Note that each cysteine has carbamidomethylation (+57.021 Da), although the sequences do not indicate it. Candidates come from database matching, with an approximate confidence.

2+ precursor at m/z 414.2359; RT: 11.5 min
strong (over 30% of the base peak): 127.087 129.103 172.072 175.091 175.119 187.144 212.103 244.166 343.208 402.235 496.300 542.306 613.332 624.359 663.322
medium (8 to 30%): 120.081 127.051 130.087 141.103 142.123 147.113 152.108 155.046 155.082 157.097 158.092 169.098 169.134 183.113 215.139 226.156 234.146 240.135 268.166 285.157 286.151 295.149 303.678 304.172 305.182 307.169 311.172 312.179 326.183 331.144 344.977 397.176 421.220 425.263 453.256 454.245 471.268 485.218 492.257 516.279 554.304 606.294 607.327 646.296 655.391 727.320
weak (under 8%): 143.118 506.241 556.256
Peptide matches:
* LTPNPASK	99%
Modified residues: none | Bond coverage: 6 of 7 | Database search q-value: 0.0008 | Neutral mass: 826.457 Da
Labelled peaks: y1 (147.113) | y2 (234.146) | y3 (305.182) | y4 (402.235) | y5 (516.279) | y6 (613.332) | y6(2+) (307.169) | b2 (215.139) | y1-H2O (129.103) | y1-NH3 (130.087) | a2 (187.144)
Probably co-isolated: GNIAQPAR/2 at m/z 413.73, with b2 (172.072) | y1 (175.119) | b3 (285.157) | y3 (343.208) | y4 (471.268) | y5 (542.306) | y6 (655.391)

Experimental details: The sample was obtained from Moorella thermoacetica ATCC 39073. Conditions of this sample: strain: ATCC 39073. Proteins were cut into peptides with trypsin. Acquired on Orbitrap Fusion Lumos with HCD.